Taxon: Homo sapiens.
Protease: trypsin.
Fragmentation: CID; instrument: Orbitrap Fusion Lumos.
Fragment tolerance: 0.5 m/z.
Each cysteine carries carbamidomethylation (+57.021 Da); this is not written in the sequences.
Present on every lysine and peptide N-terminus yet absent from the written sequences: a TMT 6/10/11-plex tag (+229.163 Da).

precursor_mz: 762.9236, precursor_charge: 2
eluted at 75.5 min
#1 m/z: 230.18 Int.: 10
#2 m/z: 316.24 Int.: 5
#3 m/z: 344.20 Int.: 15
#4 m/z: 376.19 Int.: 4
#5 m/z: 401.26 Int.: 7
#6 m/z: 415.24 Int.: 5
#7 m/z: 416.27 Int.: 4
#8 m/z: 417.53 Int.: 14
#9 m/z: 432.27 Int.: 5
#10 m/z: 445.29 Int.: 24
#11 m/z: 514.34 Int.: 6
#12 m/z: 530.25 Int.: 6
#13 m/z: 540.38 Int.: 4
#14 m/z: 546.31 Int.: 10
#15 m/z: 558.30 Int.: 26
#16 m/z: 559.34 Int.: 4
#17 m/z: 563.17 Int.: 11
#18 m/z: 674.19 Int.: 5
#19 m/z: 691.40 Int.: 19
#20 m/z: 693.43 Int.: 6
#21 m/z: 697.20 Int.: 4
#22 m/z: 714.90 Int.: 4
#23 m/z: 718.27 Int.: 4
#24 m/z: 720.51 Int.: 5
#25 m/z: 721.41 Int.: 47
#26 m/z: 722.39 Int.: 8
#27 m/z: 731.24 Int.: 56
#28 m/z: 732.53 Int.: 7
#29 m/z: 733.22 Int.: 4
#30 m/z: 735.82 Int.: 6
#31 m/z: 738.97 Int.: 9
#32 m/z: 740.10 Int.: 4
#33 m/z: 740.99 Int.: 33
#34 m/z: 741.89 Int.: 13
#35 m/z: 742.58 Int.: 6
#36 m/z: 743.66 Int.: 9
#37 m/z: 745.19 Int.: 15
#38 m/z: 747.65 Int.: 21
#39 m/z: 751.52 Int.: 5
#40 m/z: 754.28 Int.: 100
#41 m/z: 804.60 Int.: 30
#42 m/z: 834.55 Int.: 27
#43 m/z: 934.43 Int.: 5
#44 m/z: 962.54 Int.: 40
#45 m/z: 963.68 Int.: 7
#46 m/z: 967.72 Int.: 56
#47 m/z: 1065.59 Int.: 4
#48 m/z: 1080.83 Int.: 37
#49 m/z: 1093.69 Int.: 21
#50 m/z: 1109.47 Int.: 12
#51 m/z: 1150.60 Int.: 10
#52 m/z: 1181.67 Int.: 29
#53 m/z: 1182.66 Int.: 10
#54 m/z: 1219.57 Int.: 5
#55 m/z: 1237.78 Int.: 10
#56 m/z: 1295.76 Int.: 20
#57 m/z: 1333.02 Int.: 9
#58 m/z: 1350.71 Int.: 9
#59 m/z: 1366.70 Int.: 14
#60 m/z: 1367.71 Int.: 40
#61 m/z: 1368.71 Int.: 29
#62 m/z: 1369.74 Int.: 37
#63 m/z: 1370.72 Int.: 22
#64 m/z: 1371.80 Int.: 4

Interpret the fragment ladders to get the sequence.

The precursor's neutral mass is 1523.833 Da, given m/z 762.9236 and charge 2+.

y series, C-terminal residue first, counted from water plus a proton (19.018):
y 432.27: +413.25 = residues not identified by this step
y 691.40: +259.13 = perhaps C(+57.02) + V, or M + Q (order unknown)
y 804.60: +113.20 = L/I
y 967.72: +163.12 = Y
y 1080.83: +113.11 = L/I
y 1181.67: +100.84 = T
Gap between the last y ion and the whole peptide (MH+): 343.17 = N with the terminal +229.16

b ladder, starting at 1.007 for a proton, read from the N-terminus:
b1 344.20: +343.19 = N with the terminal +229.16
b2 445.29: +101.09 = T
b3 558.30: +113.01 = L/I
b4 721.41: +163.11 = Y
b5 834.55: +113.14 = L/I
b6 962.54: +127.99 = Q
b7 1093.69: +131.15 = M
b8 1150.60: +56.91 = G
b9 1237.78: +87.18 = S
b10 1350.71: +112.93 = L/I
How far from the last b ion to MH+ minus water? 156.12 = R

The peptide comes out as NTLYLQMGSLR, calculated mass 1523.833 Da. The mass differences alone cannot distinguish L from I.

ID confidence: 0.99
Annotation: a(1) 316.24; b(1) 344.20; y(4)-NH3 415.24; y(4) 432.27; b(2) 445.29; a(3) 530.25; b(3)-H2O 540.38; y(5)-NH3 546.31; b(3) 558.30; b(3) isotope 559.34; y(6) 691.40; a(4) 693.43; b(4) 721.41; b(4) isotope 722.39; precursor-H2O^2 754.28; y(7) 804.60; b(5) 834.55; b(6) 962.54; b(6) isotope 963.68; y(8) 967.72; a(7) 1065.59; y(9) 1080.83; b(7) 1093.69; b(8) 1150.60; y(10) 1181.67; y(10) isotope 1182.66; b(9)-H2O 1219.57; b(9) 1237.78; b(10) 1350.71